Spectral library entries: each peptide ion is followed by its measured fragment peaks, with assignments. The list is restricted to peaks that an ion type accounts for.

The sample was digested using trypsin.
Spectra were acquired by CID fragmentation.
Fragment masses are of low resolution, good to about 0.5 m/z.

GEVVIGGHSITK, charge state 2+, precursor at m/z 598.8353
187.00 12 b2
286.14 20 b3
456.41 33 y9++
498.36 24 b5
589.61 64 p-H2O++
642.27 11 y6
699.40 100 y7
700.34 18 y7 13C
812.39 52 y8
813.35 12 y8 13C
911.51 13 y9
949.58 13 b10
ID confidence: 99%

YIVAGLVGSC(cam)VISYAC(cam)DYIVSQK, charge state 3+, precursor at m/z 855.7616
362.15 57 y3
461.15 15 y4
617.04 21 b12++
660.55 18 b13++
737.30 17 y6
773.33 32 b8 or y13++
975.37 15 y17++
1012.43 23 y8
1031.43 17 y18++
1053.36 100 b19++
1083.37 23 y9
1095.62 39 y20++
1102.62 87 b20++
1232.61 32 b12
ID confidence: 99%

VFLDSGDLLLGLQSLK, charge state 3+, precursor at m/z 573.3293
247.08 7 b2
347.11 15 y3
379.66 33 y7++
436.64 9 y8++
475.23 26 y4 or b4
480.74 30 b9++
537.38 88 b10++
588.30 6 y5
622.46 20 y12++ or b12++
645.29 100 y6
646.40 26 y6 13C
730.06 22 b14++
736.53 54 y14++
758.49 26 y7
786.35 6 b15++
847.35 14 b8
942.53 8 b9-H2O
960.48 44 b9
961.53 25 b9 13C
1073.51 6 b10
1130.47 5 b11
ID confidence: 99%

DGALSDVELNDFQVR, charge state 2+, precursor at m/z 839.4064
402.26 28 y3
559.25 31 b6
658.30 60 b7
664.28 45 y5
665.11 25 y5 13C
717.98 44 y12++
778.37 98 y6
787.30 61 b8
830.43 95 p-H2O++
874.34 25 y7-NH3
891.37 100 y7
892.38 72 y7 13C
900.35 69 b9
1020.40 89 y8
1119.50 47 y9
1234.59 45 y10
1276.38 29 b12
1321.62 37 y11
1322.57 30 y11 13C
1404.65 27 b13
1503.61 26 b14
ID confidence: 99%

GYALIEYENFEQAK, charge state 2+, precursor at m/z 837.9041
405.20 15 b4
475.16 23 y4
476.27 10 y4 13C
490.23 11 a5
518.25 19 b5
622.28 15 y5
647.29 18 b6
692.46 10 y11++
736.31 30 y6
810.53 39 b7
811.44 12 b7 13C
828.55 37 p-H2O++
865.42 36 y7
939.38 16 b8
940.46 11 b8 13C
1028.50 43 y8
1029.40 20 y8 13C
1053.48 10 b9
1157.51 100 y9
1158.51 24 y9 13C
1200.53 25 b10
1270.55 46 y10
1271.58 19 y10 13C
1329.59 23 b11
1457.63 24 b12
1528.58 14 b13
ID confidence: 99%